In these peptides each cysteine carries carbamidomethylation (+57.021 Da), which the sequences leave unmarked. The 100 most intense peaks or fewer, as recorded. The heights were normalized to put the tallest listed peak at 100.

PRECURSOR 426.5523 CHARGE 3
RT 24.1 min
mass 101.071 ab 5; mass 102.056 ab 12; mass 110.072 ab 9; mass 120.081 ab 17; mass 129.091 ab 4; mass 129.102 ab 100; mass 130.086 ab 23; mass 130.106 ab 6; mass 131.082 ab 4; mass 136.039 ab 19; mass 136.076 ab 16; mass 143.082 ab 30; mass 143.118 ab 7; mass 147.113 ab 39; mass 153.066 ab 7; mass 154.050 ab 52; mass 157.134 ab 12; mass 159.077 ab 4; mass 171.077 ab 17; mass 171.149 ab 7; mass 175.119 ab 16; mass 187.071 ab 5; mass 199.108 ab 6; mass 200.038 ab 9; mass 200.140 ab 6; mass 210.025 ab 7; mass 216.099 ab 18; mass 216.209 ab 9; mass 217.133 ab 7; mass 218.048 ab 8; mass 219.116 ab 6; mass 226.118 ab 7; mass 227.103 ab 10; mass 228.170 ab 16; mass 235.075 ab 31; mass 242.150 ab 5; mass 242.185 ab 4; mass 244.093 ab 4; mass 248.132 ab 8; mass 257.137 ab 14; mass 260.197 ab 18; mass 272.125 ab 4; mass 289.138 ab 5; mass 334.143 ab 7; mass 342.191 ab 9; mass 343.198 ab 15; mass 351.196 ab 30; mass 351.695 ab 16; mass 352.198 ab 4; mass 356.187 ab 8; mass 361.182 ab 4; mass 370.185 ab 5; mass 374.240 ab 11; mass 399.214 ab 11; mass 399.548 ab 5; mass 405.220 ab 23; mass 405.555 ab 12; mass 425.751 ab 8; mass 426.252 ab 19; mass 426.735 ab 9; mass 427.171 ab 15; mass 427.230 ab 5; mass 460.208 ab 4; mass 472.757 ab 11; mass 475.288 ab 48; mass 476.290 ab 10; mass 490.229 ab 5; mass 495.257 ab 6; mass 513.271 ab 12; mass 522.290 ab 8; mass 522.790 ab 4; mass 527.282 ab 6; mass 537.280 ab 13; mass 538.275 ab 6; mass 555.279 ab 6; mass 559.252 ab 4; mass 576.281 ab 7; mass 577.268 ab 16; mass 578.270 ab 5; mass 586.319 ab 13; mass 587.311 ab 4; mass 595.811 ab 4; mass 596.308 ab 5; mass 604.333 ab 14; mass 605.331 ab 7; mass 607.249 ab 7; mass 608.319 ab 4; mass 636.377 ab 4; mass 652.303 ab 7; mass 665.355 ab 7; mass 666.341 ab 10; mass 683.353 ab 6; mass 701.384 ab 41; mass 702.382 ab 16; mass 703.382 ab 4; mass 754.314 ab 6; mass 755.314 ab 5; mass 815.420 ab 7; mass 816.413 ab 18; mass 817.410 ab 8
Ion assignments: 147.11 y1, 260.20 y2, 374.24 y3, 475.29 y4, 604.33 y5, 701.38 y6, 351.20 y6^2+, 816.41 y7, 472.76 y8^2+, 522.29 y9^2+, 595.81 y10^2+, 235.08 b2, 334.14 b3, 577.27 b5, 289.14 b5^2+, 129.10 y1-H2O, 130.09 y1-NH3, 242.19 y2-H2O, 586.32 y5-H2O, 587.31 y5-NH3, 342.19 y6-H2O^2+, 171.08 b2-CH4SO, 513.27 b5-CH4SO, 559.25 b5-H2O, 405.22 precursor-CH4SO^3+, 343.20 internal VKN(+0.98), 555.28 internal PETNL, 102.06 immonium E, 130.11 y1-H2O isotope, 351.70 y6^2+ isotope, 352.20 y6^2+ 2nd isotope, 405.56 precursor-CH4SO^3+ isotope, 476.29 y4 isotope, 522.79 y9^2+ isotope, 578.27 b5 isotope, 596.31 y10^2+ isotope, 605.33 y5 isotope, 702.38 y6 isotope, 703.38 y6 2nd isotope, 817.41 y7 isotope
Best candidate: SM(+15.99)VKN(+0.98)PETNLK
Certainty: very high
Other contenders: none close
Chemical formula: C53H92N14O20S; Calculated mass: 1276.6333 Da; Precursor error: +1.4 ppm; Bond coverage: 10 of 10; Source protein: Glyceraldehyde-3-phosphate dehydrogenase (GAP, D7FSU9); Residues: 63-73; Species: Ectocarpus siliculosus; Measured neutral mass: 1276.635 Da

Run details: The sample under study is from Ectocarpus siliculosus. Conditions of this sample: strain: Ec32; material: histones from isolated nuclei; extract: acid-extracted histones, SDS-PAGE gel band, protease digest. Proteolysis was carried out with trypsin. These are HCD spectra acquired on Q Exactive HF-X.